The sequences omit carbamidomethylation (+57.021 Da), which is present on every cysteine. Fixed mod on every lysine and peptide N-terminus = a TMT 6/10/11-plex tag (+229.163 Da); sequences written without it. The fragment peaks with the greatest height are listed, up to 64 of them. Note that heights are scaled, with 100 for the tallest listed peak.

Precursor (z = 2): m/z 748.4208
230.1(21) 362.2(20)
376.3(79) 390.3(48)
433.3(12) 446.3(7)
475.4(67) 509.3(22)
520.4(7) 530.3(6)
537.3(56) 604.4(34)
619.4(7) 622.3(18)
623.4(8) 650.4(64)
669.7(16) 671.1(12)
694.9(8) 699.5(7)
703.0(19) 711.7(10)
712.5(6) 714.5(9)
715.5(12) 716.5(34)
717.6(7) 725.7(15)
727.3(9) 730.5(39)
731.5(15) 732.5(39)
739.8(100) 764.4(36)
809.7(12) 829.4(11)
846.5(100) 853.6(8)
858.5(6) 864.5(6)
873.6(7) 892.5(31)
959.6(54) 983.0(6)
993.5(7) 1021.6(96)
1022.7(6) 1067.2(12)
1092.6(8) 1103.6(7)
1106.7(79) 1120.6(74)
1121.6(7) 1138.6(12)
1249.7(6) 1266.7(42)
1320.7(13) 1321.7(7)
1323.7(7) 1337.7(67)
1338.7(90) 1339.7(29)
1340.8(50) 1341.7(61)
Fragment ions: y1 376.3, y2 475.4, y3 604.4, y4 732.5, y5 846.5, y6 959.6, y7 1106.7, b1 390.3, b2 537.3, b3 650.4, b4 764.4, b5 892.5, b6 1021.6, b7 1120.6, y4-H2O 714.5, y4-NH3 715.5, y5-NH3 829.4, b2-NH3 520.4, b7-NH3 1103.6, a1 362.2, a2 509.3, a3 622.3, a5 864.5, a6 993.5, a7 1092.6, precursor-H2O++ 739.8, b6 isotope 1022.7, b7 isotope 1121.6
Likeliest peptide: CFINQEVK 99%
Elemental formula: C61[13C]8H112N14[15N]2O18S
Calculated monoisotopic mass: 1494.8270 Da
Precursor mass error: +0.0 ppm
Backbone bonds with an ion: 7 of 7
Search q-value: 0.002
Protein's organism: Homo sapiens
Specificity: one end was not made by the enzyme

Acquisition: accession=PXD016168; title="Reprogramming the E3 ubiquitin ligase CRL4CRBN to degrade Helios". This one is from Homo sapiens. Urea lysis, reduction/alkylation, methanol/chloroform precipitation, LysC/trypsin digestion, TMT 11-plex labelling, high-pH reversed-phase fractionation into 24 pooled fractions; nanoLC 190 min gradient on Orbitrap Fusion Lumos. Conditions of this sample: run type: fraction series; strain: Jurkat; material: cells; health: T-cell acute lymphoblastic leukemia cell line; time: 4 hours; tmt channels: vehicle (DMSO) x3, ALV1 1 µM, ALV2 1 µM; fraction: 7. The sample was digested using trypsin. Note that the data were acquired on Orbitrap Fusion Lumos with CID fragmentation. Fragment masses are of low resolution, good to about 0.5 m/z.